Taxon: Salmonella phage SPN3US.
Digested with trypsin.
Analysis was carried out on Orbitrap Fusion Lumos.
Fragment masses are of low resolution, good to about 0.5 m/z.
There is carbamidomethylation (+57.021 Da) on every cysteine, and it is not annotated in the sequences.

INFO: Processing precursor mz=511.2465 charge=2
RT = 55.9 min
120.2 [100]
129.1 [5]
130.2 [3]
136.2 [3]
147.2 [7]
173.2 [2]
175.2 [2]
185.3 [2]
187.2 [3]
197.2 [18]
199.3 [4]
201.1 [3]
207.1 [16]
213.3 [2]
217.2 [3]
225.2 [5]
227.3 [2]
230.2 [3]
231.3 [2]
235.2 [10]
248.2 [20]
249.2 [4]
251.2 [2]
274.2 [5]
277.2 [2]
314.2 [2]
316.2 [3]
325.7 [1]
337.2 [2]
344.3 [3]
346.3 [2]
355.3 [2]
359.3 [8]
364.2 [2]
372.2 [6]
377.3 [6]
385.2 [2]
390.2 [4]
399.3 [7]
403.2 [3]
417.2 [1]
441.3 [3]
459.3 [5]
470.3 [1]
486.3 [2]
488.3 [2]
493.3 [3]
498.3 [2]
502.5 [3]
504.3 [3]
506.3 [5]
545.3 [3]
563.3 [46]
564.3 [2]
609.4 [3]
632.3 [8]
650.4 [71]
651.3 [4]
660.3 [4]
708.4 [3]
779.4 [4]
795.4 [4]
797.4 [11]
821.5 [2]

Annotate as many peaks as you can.
147.2 y1 +K; 248.2 y2 +T; 377.3 y3 +E; 506.3 y4 +E; 563.3 y5 +G; 650.4 y6 +S; 797.4 y7 +F; 399.3 y7++; 225.2 b2 +(-17.03)-QL; 372.2 b3 +F; 459.3 b4 +S; 129.1 y1-H2O; 230.2 y2-H2O; 359.3 y3-H2O; 545.3 y5-H2O; 632.3 y6-H2O; 779.4 y7-H2O; 207.1 b2-H2O; 355.3 b3-NH3; 441.3 b4-H2O; 498.3 b5-H2O; 197.2 a2; 344.3 a3; 120.2 F immonium; 564.3 y5 iso1; 651.3 y6 iso1

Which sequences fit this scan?
(-17.03)-QLFSGEETK
Chance of being right: 99%

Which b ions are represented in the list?
b2, b3 and b4.

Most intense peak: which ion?
Peak m/z 120.2 -> F immonium: the immonium ion of phenylalanine.

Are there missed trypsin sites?
Missed sites: 0.

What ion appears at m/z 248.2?
The peak at m/z 248.2 comes from y2, that is, the last 2 residues (TK), charge 1+.